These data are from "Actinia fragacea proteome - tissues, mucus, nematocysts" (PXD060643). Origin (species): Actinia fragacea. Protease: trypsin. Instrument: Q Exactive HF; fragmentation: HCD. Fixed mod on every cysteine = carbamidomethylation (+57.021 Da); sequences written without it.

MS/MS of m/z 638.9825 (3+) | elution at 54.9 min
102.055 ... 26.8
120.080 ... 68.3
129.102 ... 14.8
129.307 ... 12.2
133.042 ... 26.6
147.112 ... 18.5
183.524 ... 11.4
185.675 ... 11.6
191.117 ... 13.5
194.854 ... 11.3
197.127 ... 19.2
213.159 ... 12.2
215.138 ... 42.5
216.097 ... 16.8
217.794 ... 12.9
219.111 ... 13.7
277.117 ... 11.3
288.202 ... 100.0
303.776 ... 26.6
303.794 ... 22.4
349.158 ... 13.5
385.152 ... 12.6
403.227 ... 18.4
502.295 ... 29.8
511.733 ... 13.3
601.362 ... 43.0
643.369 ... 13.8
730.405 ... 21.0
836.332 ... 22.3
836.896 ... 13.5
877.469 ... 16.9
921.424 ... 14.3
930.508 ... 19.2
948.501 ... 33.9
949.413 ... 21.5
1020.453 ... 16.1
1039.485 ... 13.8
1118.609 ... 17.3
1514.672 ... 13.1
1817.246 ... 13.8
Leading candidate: ELCQEHGIAFEVVDLR (prob. 99%)
Chemical formula: C83H131N23O27S
Mass error: -2.5 ppm
Bonds covered: 9 of 15
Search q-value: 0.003
Peak assignments: y2 288.202, y3 403.227, y4 502.295, y5 601.362, y6 730.405, y7 877.469, y8 948.501, y10 1118.609, y14++ 836.896, y8-H2O 930.508, b3-H2O 385.152, b7-H2O 836.332, b8-H2O 949.413, b9-H2O 1020.453, a1 102.055, a2 215.138, internal AF-CO 191.117, internal AF 219.111, internal FE 277.117, imm. F 120.080, imm. C(cam) 133.042